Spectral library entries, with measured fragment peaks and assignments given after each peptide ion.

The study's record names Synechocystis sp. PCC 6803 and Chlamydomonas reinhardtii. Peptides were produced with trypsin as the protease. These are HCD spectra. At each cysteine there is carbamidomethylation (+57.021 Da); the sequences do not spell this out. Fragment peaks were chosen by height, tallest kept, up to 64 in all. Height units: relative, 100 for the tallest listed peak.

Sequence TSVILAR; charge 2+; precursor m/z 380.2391
121.556 8
143.081 10
161.092 19 a2
175.119 15 y1
189.086 23 b2
201.852 9
208.279 9
226.275 100
237.192 9
270.145 17 b3-H2O
313.803 9
359.240 24 y3
437.658 8
471.635 9
472.322 54 y4
513.755 10
558.251 9
564.777 10
571.391 36 y5
658.422 22 y6
Estimated probability: 99%

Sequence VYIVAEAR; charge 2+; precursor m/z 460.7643
120.081 14
129.102 5
136.076 71 imm(Y)
148.783 2
153.192 2
158.092 4 y1-NH3
167.794 2
175.119 9 y1
185.165 12 int IV-CO
200.549 2
213.159 5 int IV
226.264 5
226.280 17
229.129 5 y2-NH3
230.150 5
235.144 76 a2
235.159 4
240.134 3
244.092 3
245.076 3
246.156 23 y2
249.160 8 int YI-CO
263.139 39 b2
272.123 2 int AEA
277.155 4 int YI
284.197 3 int IVA
294.147 6
296.110 2
300.156 2 int VAE
335.827 2
337.150 2
339.165 3
355.161 4
358.170 2 y3-NH3
375.198 6 y3
376.224 4 b3
376.255 2
404.756 2
413.240 2 int IVAE
429.211 2 y4-NH3
446.235 36 y4
457.281 2 b4-H2O
466.190 2
484.204 5
528.277 3 y5-NH3
545.303 74 y5
568.308 2
581.002 2
586.317 3
590.888 2
603.276 5
631.271 5
632.310 2
635.785 2
641.359 2 y6-NH3
650.316 5
658.386 100 y6
674.377 2
786.180 2
821.450 27 y7
Estimated probability: 99%

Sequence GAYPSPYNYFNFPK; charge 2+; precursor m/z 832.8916
120.081 8 imm(F)
136.075 51 imm(Y)
150.585 7
157.097 11
185.092 17
190.478 7
204.602 6
226.268 100
226.285 53
226.300 8
244.165 12 y2
276.579 7
342.541 7
354.614 8
595.290 13 y9++
636.098 8
672.758 8
799.652 8
815.409 8 y6
915.411 7
929.447 9 y7
1092.516 13 y8
1189.566 16 y9
1276.586 10 y10
1373.645 11 y11
Estimated probability: 99%

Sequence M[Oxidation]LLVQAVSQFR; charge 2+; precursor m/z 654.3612
136.441 9
141.045 9
175.118 15 y1
185.129 13
185.165 9
226.268 100
226.285 50
233.132 42 a2
261.127 40 b2
314.169 12
319.632 10
322.186 10 y2
374.210 36 b3
537.277 14 y4
636.343 16 y5
707.381 31 y6
767.325 12
793.281 11
818.414 12 y7-NH3
835.438 65 y7
880.412 16
934.507 76 y8
1047.590 49 y9
Estimated probability: 99%

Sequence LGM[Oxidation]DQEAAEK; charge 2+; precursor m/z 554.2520
124.039 20
124.299 6
129.102 27 y1-H2O
130.086 23 y1-NH3
134.374 7
141.066 10
143.117 16 a2
147.113 51 y1
152.826 7
171.113 34 b2
173.093 7
181.134 8
188.037 14
193.793 7
197.128 7
205.064 14 int GM[Oxidation]
226.278 78
254.150 8 b3-CH4SO
256.091 8
258.145 21 y2-H2O
263.070 11 int M[Oxidation]D
276.155 22 y2
320.090 15 int GM[Oxidation]D
347.192 38 y3
418.229 45 y4
433.173 10 b4
437.201 24 y8-CH4SO++
465.711 29
469.199 21 y8++
502.156 7
522.255 16 p-CH4SO++
522.754 16 p-CH4SO++ isotope
529.262 12 y5-H2O
547.272 34 y5
577.176 10
658.302 24 y6-NH3
675.330 35 y6
773.328 10 y7-NH3
790.358 100 y7
800.338 9
873.391 19 y8-CH4SO
930.416 92 y9-CH4SO
937.390 19 y8
994.411 92 y9
Estimated probability: 99%